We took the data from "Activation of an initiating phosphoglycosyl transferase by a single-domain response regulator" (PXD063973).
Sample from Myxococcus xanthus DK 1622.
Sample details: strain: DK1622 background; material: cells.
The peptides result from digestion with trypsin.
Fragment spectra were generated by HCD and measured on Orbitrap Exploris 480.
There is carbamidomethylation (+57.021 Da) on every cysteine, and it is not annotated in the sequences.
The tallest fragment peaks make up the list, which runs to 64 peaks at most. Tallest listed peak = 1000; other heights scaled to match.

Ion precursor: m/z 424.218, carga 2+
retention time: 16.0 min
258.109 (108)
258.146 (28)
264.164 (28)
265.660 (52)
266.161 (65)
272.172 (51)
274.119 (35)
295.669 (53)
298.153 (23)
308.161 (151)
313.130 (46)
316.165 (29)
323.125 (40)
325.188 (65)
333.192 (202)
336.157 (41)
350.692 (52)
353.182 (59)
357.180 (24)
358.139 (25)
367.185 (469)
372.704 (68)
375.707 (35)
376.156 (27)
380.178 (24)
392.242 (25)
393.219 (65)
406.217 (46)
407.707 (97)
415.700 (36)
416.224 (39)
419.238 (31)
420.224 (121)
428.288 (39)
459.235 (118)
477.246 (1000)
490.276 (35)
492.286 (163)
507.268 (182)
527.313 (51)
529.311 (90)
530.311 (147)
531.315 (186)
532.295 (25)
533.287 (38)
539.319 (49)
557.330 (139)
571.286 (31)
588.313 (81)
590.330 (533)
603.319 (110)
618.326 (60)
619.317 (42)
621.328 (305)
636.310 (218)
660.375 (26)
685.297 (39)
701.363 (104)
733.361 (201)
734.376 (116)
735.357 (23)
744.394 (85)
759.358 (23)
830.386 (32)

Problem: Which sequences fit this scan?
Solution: EQIGSWK
Probability correct: 95%

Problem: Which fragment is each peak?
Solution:
b2+ 258.109
int. IGS 258.146
y5++ 295.669
y2-NH3+ 316.165
y2+ 333.192
y6-H2O++ 350.692
b3-H2O+ 353.182
y3+ 420.224
y4-H2O+ 459.235
y4+ 477.246
y5+ 590.330
y6-NH3+ 701.363

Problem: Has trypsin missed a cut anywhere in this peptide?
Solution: No missed cleavages.

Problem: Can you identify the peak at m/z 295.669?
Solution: Ion: y5++. m/z: 295.669. Corresponds to the last 5 residues (IGSWK), charge 2+.